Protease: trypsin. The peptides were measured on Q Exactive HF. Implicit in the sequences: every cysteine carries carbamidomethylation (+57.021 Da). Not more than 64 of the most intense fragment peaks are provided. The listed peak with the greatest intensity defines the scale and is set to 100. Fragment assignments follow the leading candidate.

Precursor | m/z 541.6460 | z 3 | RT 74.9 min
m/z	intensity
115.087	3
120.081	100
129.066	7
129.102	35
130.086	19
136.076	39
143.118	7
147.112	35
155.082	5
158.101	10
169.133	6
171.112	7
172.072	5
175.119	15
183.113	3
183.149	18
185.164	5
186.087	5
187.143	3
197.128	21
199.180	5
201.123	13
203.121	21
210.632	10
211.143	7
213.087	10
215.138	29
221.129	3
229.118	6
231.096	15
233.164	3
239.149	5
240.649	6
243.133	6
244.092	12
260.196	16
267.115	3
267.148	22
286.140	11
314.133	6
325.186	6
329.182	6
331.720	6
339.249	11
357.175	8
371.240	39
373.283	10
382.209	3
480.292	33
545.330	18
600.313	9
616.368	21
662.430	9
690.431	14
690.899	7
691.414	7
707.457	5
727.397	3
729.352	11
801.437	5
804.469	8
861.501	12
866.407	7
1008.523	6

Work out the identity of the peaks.
129.10	y1-H2O
147.11	y1
480.29	b4-H2O
215.14	a2
616.37	y6
130.09	y1-NH3
545.33	y5
260.20	y2
690.43	b6-H2O
244.09	AGD internal
286.14	GDL internal
373.28	y3
357.18	AGDL internal
804.47	b7-H2O
691.41	b6-NH3
690.90	y13^2
325.19	PIN internal
243.13	b2
240.65	b4-H2O^2
801.44	y8
727.40	y7-NH3
382.21	PING internal
187.14	y3^2

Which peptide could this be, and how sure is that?
ELVRPINGQAGDLLK, probability 0.99

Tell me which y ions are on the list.
y1, y2, y3, y5, y6, y8 and y13.

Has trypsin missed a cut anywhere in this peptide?
No, none.

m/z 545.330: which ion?
That's y5 at m/z 545.330, in other words the last 5 residues (GDLLK), charge 1+.

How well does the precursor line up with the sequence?
By calculation the m/z is 541.6457, which means an error of +0.6 ppm.